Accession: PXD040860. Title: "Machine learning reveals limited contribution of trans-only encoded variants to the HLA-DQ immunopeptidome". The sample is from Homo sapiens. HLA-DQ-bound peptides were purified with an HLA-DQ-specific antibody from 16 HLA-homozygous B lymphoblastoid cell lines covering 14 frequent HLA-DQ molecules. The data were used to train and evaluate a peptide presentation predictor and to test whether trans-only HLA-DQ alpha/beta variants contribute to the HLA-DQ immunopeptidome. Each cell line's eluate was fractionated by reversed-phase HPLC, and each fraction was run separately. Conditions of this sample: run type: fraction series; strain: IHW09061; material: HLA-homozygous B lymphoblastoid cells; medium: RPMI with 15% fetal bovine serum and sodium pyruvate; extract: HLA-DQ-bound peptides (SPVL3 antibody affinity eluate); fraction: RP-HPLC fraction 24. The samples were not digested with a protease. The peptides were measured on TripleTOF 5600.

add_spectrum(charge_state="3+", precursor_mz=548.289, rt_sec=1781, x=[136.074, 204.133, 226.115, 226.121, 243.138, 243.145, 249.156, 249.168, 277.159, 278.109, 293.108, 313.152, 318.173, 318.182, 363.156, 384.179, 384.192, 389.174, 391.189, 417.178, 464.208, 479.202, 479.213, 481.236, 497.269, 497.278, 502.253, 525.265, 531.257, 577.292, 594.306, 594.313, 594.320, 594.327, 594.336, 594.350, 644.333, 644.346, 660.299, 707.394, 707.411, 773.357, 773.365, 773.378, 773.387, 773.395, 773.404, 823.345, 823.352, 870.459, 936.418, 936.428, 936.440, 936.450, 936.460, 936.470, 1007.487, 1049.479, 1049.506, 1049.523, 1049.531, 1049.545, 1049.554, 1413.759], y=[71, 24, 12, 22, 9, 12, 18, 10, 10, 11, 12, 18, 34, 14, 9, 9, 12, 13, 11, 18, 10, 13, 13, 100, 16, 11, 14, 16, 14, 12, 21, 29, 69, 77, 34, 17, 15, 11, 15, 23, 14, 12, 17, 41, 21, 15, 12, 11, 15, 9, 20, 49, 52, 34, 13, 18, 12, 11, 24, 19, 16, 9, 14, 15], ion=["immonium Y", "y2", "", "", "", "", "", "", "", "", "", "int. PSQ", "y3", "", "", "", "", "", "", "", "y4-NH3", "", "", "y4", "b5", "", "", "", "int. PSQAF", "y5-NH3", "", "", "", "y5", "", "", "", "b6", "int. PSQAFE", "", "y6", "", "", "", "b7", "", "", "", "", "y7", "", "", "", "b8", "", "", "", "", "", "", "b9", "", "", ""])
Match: LPSQAFEYILYNKG [favoured] or PSQAFEYILYNKGI [outside chance]